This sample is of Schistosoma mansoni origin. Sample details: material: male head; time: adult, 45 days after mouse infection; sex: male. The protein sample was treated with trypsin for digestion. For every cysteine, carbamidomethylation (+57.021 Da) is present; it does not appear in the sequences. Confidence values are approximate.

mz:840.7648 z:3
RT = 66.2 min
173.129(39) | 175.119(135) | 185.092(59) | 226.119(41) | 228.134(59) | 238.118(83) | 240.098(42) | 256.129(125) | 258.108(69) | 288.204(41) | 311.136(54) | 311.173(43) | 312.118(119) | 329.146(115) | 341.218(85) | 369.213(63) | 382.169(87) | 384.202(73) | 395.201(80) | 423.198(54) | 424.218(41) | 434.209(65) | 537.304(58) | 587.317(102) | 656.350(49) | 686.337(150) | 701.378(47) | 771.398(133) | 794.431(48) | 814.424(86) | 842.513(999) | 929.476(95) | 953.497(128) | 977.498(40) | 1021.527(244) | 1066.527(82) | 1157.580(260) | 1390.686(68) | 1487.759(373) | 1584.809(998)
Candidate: QEAAPAPSALPPPVQHSAPSPQSQK
Confidence: fairly high
Formula: C110H174N32O36 | Intensity explained: 53% | Protein match: Synaptobrevin, putative/Pfam:PF00957 (A0A3Q0KKK3) | Organism: Schistosoma mansoni | Residues whose order the peaks leave open: Q1-E2, A4-L10, P13-Q15, S17-A18, P19-S20, P21-K25
Peak annotations: 1584.809 y15, 1487.759 y14, 771.398 y7, 256.129 APS internal, 312.118 b3-NH3, 329.146 b3, 587.317 y5, 929.476 y9, 382.169 b4-H2O, 238.118 APS-H2O internal, 1066.527 y10, 258.108 b2, 1390.686 y13, 369.213 PSAL internal, 185.092 PS internal, 228.134 VQ internal, 537.304 PAPSAL internal, 311.136 b3-H2O, 656.350 PPPVQH internal, 311.173 AAPA internal, 240.098 b2-H2O, 226.119 PQ internal, 424.218 PAPSA internal